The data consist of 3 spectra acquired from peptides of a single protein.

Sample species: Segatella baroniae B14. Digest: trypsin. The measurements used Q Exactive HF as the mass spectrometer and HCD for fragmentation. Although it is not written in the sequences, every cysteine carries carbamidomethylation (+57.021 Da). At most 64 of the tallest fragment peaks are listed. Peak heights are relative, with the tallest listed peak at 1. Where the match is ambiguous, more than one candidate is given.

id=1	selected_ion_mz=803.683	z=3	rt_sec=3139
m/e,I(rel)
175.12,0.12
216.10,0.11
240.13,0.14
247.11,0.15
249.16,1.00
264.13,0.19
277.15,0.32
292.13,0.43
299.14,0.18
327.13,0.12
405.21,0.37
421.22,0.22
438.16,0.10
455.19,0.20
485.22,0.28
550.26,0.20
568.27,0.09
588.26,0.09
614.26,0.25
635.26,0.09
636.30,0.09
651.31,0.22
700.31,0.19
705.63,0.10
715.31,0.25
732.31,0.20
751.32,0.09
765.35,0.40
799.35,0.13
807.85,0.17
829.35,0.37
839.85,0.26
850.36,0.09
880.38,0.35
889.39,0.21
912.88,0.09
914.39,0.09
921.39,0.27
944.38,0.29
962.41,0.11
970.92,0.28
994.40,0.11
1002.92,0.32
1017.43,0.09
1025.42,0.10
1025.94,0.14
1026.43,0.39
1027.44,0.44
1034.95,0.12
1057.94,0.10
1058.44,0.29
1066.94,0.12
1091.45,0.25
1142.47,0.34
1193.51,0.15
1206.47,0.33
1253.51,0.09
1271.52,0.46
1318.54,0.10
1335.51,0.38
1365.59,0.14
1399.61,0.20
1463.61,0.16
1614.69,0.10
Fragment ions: 175.12 (y1 +R); 485.22 (y3 +YM[+15.9949]); 614.26 (y4 +E); 715.31 (y5 +T); 829.35 (y6 +N); 944.38 (y7 +D); 1091.45 (y8 +F); 1206.47 (y9 +D); 1335.51 (y10 +E); 1463.61 (y11 +K); 732.31 (y11²⁺); 839.85 (y13²⁺ +SQ); 921.39 (y14²⁺ +Y); 1002.92 (y15²⁺ +Y); 1066.94 (y16²⁺ +Q); 277.15 (b2 +LY); 405.21 (b3 +Q); 568.27 (b4 +Y); 421.22 (y3-CH4SO); 651.31 (y5-CH4SO); 765.35 (y6-CH4SO); 880.38 (y7-CH4SO); 1027.44 (y8-CH4SO); 1142.47 (y9-CH4SO); 1271.52 (y10-CH4SO); 1399.61 (y11-CH4SO); 700.31 (y11-CH4SO²⁺); 1614.69 (y13-CH4SO); 807.85 (y13-CH4SO²⁺); 912.88 (y14-NH3²⁺); 970.92 (y15-CH4SO²⁺); 994.40 (y15-NH3²⁺); 1034.95 (y16-CH4SO²⁺); 1057.94 (y16-H2O²⁺); 1058.44 (y16-NH3²⁺); 550.26 (b4-H2O); 889.39 (b14-H2O²⁺); 249.16 (a2); 216.10 (internal SQ); 264.13 (internal YQ-CO); 292.13 (internal YQ); 455.19 (internal YQY)
Candidate peptides:
1. LYQYYSQKEDFDNTEYM[+15.9949]R - confident, 99%

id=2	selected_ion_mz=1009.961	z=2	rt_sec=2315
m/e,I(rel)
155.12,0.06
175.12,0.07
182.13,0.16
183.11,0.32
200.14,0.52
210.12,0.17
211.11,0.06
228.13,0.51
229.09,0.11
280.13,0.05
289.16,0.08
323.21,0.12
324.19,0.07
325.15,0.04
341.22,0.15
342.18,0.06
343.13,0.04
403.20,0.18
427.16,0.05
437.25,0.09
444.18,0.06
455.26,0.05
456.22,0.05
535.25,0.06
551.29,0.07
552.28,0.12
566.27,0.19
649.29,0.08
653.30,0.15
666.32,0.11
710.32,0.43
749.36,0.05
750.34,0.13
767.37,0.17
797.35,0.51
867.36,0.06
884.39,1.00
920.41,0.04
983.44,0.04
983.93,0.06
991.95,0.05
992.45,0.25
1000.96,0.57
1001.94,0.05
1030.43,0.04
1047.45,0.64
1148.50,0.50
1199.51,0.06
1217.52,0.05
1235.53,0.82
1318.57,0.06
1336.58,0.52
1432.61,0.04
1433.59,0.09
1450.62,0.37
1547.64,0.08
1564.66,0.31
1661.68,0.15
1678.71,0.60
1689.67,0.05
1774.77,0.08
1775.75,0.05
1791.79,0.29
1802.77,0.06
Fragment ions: 175.12 (y1 +R); 289.16 (y2 +N); 403.20 (y3 +N); 566.27 (y4 +Y); 653.30 (y5 +S); 710.32 (y6 +G); 797.35 (y7 +S); 884.39 (y8 +S); 1047.45 (y9 +Y); 1148.50 (y10 +T); 1235.53 (y11 +S); 1336.58 (y12 +T); 1450.62 (y13 +N); 1564.66 (y14 +N); 1678.71 (y15 +N); 1791.79 (y16 +I); 228.13 (b2 +QV); 341.22 (b3 +I); 455.26 (b4 +N); 867.36 (y8-NH3); 1030.43 (y9-NH3); 1217.52 (y11-H2O); 1318.57 (y12-H2O); 1432.61 (y13-H2O); 1433.59 (y13-NH3); 1547.64 (y14-NH3); 1661.68 (y15-NH3); 1774.77 (y16-NH3); 210.12 (b2-H2O); 211.11 (b2-NH3); 323.21 (b3-H2O); 324.19 (b3-NH3); 437.25 (b4-H2O); 551.29 (b5-H2O); 552.28 (b5-NH3); 666.32 (b6-NH3); 767.37 (b7-NH3); 200.14 (a2); 1000.96 (p-H2O²⁺); 229.09 (internal NN); 342.18 (internal INN); 343.13 (internal NNN); 444.18 (internal NNNT); 456.22 (internal INNN)
Candidate peptides:
1. QVINNNTSTYSSGSYNNR - confident, 99%

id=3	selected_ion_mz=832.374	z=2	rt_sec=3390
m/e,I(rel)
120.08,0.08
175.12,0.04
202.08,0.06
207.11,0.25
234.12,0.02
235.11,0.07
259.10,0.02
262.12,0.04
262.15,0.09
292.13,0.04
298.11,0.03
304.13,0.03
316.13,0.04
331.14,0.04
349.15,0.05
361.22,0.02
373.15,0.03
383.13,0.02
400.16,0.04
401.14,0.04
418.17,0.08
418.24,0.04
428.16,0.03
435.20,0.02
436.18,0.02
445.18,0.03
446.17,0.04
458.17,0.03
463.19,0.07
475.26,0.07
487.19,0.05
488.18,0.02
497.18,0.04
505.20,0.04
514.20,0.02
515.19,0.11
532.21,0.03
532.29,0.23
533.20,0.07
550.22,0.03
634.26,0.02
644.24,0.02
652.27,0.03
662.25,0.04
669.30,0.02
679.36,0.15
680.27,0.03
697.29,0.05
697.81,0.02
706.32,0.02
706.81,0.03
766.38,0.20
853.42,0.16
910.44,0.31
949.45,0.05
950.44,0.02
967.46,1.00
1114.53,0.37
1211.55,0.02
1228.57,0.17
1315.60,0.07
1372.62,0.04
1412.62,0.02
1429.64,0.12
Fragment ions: 175.12 (y1 +R); 262.15 (y2 +S); 361.22 (y3 +V); 418.24 (y4 +G); 475.26 (y5 +G); 532.29 (y6 +G); 766.38 (y8 +SF); 853.42 (y9 +S); 910.44 (y10 +G); 967.46 (y11 +G); 1114.53 (y12 +F); 1228.57 (y13 +N); 1315.60 (y14 +S); 1372.62 (y15 +G); 1429.64 (y16 +G); 235.11 (b2 +SF); 292.13 (b3 +G); 349.15 (b4 +G); 436.18 (b5 +S); 550.22 (b6 +N); 697.29 (b7 +F); 949.45 (y11-H2O); 950.44 (y11-NH3); 1211.55 (y13-NH3); 1412.62 (y16-NH3); 706.32 (y16-H2O²⁺); 706.81 (y16-NH3²⁺); 331.14 (b4-H2O); 418.17 (b5-H2O); 532.21 (b6-H2O); 533.20 (b6-NH3); 680.27 (b7-NH3); 207.11 (a2); 669.30 (a7); 202.08 (internal SN); 234.12 (internal NF-CO); 259.10 (internal GSN); 262.12 (internal NF); 316.13 (internal GGSN); 120.08 (immonium F)
Candidate peptides:
1. SFGGSNFGGSSFGGGVSR - confident, 99%

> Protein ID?
Uncharacterized protein (PBR_0147, D8DXW2).

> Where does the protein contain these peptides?
LYQYYSQKEDFDNTEYMR (84-101), QVINNNTSTYSSGSYNNR (222-239), SFGGSNFGGSSFGGGVSR (240-257).

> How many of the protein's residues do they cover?
Of 283 residues, they cover 54 (19%).